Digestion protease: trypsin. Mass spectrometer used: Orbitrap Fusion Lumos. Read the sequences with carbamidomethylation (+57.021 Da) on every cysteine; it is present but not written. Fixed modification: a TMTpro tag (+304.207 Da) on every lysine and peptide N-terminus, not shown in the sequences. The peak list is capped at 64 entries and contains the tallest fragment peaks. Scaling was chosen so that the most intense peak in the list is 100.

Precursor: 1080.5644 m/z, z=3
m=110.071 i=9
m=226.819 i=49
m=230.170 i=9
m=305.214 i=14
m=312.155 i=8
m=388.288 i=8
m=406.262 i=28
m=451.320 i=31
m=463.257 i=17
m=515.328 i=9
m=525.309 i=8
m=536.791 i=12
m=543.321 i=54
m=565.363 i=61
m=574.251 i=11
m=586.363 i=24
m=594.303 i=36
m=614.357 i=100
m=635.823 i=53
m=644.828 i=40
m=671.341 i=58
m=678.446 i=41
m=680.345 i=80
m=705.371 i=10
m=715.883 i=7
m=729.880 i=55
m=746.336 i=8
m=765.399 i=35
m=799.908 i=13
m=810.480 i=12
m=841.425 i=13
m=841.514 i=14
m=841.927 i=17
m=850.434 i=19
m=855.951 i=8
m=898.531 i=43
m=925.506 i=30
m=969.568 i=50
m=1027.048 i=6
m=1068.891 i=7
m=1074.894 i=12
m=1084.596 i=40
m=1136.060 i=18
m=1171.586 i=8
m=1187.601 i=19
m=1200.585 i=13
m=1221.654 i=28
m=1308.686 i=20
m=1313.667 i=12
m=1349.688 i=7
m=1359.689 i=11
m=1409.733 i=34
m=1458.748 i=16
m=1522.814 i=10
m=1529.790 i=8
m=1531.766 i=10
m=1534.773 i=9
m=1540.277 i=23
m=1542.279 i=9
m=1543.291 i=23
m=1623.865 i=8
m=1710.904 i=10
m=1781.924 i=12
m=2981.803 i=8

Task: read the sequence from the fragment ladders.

For the precursor at m/z 1080.5644 in charge state 3+, the neutral mass is 3238.671 Da.

Starting from water plus a proton (19.018), the y series reads from the C-terminus:
y1 451.320: +432.302 = K(+304.21)
y2 565.363: +114.043 = N
y3 678.446: +113.083 = L/I
y4 841.514: +163.068 = Y
y5 898.531: +57.017 = G
y6 969.568: +71.037 = A
y7 1084.596: +115.028 = D
y8 1221.654: +137.058 = H
y9 1308.686: +87.032 = S
y10 1409.733: +101.047 = T
y11 1522.814: +113.081 = L/I
y12 1623.865: +101.051 = T
y13 1710.904: +87.039 = S
y14 1781.924: +71.020 = A
From: last y ion; to: whole peptide (MH+); difference: 1457.75 = a gap, not read here

b series (read from the N-terminus; start 1.007, a proton):
b1 406.262: +405.255 = T with the terminal +304.21
b2 543.321: +137.059 = H
b3 614.357: +71.036 = A
b5 810.480: +196.123 = a mass that would fit P + V
b6 925.506: +115.026 = D
b8 1187.601: +262.095 = a mass that would fit D + F, or M + M
b10 1359.689: +172.088 = a mass that would fit A + T
b11 1458.748: +99.059 = V
b12 1529.790: +71.042 = A

These singly charged ions give only part of the sequence: THA[196.123 Da]D[262.095 Da][172.088 Da]VASTLTSHDAGYLNK. Read L as L or I.

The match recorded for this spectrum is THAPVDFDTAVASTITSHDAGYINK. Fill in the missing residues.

PV accounts for the 196.123 gap (calc. 196.121).
FD accounts for the 262.095 gap (calc. 262.095).
TA accounts for the 172.088 gap (calc. 172.085).
Whole peptide: calculated 3238.676 Da, measured 3238.671.

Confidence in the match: high
Identified fragments:
  110.071 immonium H
  305.214 intact tag
  312.155 int PVD
  406.262 b1
  451.320 y1
  463.257 b6++
  515.328 a2
  525.309 b2-H2O
  536.791 b7++
  543.321 b2
  565.363 y2
  574.251 int PVDFD
  586.363 a3
  594.303 b8++
  614.357 b3
  635.823 b9-H2O++
  644.828 b9++
  671.341 b10-H2O++
  678.446 y3
  680.345 b10++
  705.371 y10++
  729.880 b11++
  765.399 b12++
  799.908 b13-H2O++
  810.480 b5
  841.514 y4
  850.434 b14-H2O++
  855.951 y13++
  898.531 y5
  925.506 b6
  969.568 y6
  1027.048 y17++
  1074.894 p-NH3+++
  1084.596 y7
  1136.060 b19++
  1171.586 b20++
  1187.601 b8
  1221.654 y8
  1308.686 y9
  1313.667 y22++
  1359.689 b10
  1409.733 y10
  1458.748 b11
  1522.814 y11
  1529.790 b12
  1623.865 y12
  1710.904 y13
  1781.924 y14